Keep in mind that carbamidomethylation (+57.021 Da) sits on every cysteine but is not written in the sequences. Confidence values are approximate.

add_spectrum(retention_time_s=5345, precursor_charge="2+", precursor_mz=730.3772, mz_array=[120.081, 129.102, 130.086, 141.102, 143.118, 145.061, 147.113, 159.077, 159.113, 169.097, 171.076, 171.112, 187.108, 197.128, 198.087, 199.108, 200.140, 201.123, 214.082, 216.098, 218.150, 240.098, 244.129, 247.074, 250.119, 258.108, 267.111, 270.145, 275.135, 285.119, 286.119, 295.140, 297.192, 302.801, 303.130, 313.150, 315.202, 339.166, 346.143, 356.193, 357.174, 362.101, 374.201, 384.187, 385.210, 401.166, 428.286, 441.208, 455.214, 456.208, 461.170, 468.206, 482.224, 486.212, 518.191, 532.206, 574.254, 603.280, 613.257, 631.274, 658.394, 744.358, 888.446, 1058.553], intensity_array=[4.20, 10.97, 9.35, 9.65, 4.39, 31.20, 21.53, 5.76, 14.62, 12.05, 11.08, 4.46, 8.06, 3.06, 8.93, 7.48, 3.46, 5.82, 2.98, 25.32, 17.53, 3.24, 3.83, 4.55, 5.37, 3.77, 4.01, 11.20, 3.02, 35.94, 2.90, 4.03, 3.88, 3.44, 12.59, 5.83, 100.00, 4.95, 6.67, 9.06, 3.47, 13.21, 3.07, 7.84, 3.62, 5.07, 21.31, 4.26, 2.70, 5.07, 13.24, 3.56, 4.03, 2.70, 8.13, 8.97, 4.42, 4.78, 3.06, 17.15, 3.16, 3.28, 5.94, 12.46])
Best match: SGASVGIDDMVIPAK, probability 0.99
PTMs: none
Molecular formula: C62H106N16O22S
Share of listed intensity explained: 74%
Backbone bonds with an ion: 10 of 14
Source protein: DNA-directed RNA polymerase subunit beta' (rpoC, B4EYU8)
Position in protein: 635-649
Protein's organism: Proteus mirabilis
Interpreted peaks: y1-H2O (129.102); y1-NH3 (130.086); int. PA-CO (141.102); int. GI-CO (143.118); b2 (145.061); y1 (147.113); int. AS (159.077); int. SV-CO (159.113); int. PA (169.097); int. GI (171.112); int. SV (187.108); b3-H2O (198.087); y2-H2O (200.140); y2-NH3 (201.123); b3 (216.098); y2 (218.150); int. SVG (244.129); int. DM (247.074); a4 (275.135); b4-H2O (285.119); y3-H2O (297.192); b4 (303.130); y3 (315.202); int. DMV (346.143); int. DDM (362.101); b5-H2O (384.187); int. VGID (385.210); int. GIDD (401.166); y4 (428.286); b6-H2O (441.208); int. DDMV (461.170); y6 (658.394); y8 (888.446); y10 (1058.553)

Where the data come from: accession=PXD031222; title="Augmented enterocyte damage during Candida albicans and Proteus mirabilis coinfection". Species listed for the study: Candida albicans and Proteus mirabilis HI4320. Sample details: strain: HI4320; medium: KBM cell culture medium; treatment: none (unconditioned medium); time: 5 h. The digest was prepared with trypsin. Run on Q Exactive HF.